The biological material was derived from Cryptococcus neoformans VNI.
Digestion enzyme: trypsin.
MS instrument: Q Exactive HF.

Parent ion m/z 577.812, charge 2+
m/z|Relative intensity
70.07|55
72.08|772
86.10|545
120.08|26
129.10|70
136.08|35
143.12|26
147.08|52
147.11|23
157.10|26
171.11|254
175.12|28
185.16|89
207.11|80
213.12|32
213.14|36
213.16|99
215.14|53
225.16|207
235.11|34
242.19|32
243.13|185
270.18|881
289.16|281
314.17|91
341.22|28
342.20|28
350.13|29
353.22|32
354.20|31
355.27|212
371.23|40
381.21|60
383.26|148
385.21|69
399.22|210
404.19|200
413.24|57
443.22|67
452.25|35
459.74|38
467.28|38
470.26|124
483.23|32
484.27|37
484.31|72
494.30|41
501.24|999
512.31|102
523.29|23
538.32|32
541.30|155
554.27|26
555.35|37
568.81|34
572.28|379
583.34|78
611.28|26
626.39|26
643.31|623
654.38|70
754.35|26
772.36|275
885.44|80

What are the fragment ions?
- 70.07: imm. P
- 72.08: imm. V
- 86.10: imm. L/I
- 129.10: int GV-28
- 143.12: a2
- 157.10: int GV
- 171.11: b2
- 175.12: y1
- 185.16: int VL-28
- 213.16: int VL
- 215.14: int LE-28
- 242.19: a3
- 243.13: int LE
- 270.18: b3
- 289.16: y3
- 314.17: int LEA
- 342.20: int VLE
- 355.27: a4
- 383.26: b4
- 385.21: int LEAA
- 399.22: int GVLE
- 404.19: y4
- 413.24: int VLEA
- 443.22: y9^2+
- 483.23: y5-18
- 484.31: a5
- 494.30: b5-18
- 501.24: y5
- 512.31: b5
- 554.27: y6-18
- 555.35: a6
- 568.81: p-18^2+
- 572.28: y6
- 583.34: b6
- 626.39: a7
- 643.31: y7
- 654.38: b7
- 754.35: y8-18
- 772.36: y8
- 885.44: y9

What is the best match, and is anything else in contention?
IGVLEAAPDGGR
Posterior probability: 99%
Also possible: none

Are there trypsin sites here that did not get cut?
Missed cleavages: none.

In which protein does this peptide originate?
Small subunit ribosomal protein S19e (CNAG_03000, J9VH03), residues 108 to 119.

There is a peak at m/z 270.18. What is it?
The ion at m/z 270.18 is b3, corresponding to the first 3 residues (IGV), charge 1+.

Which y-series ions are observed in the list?
y1, y3, y4, y5, y6, y7, y8 and y9.